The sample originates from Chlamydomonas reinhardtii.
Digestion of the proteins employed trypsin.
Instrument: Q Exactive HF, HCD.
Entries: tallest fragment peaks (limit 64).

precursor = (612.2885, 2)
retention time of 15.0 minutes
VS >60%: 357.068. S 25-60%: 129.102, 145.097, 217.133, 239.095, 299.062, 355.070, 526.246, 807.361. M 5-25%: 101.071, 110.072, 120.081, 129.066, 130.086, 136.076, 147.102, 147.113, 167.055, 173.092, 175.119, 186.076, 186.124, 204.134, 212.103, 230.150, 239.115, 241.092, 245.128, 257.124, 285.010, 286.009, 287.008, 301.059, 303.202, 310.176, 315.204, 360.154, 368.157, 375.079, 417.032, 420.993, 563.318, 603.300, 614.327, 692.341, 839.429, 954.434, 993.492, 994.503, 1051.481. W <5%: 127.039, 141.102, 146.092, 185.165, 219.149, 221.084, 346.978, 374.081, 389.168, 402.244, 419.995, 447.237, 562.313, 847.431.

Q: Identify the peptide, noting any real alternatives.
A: TAPFDGTSHYK
Probability correct: 99%
Other contenders: -

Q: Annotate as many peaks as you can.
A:
- 110.07: imm H
- 120.08: imm F
- 129.10: y1-H2O
- 130.09: y1-NH3
- 136.08: imm Y
- 145.10: a2
- 147.11: y1
- 173.09: b2
- 310.18: y2
- 360.15: int PFD
- 447.24: y3
- 526.25: y9²⁺
- 692.34: y6
- 807.36: y7
- 954.43: y8
- 1051.48: y9

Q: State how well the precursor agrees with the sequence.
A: The mass error is +0.5 ppm, as the calculated m/z is 612.2882.

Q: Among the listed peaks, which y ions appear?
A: y1, y2, y3, y6, y7, y8 and y9.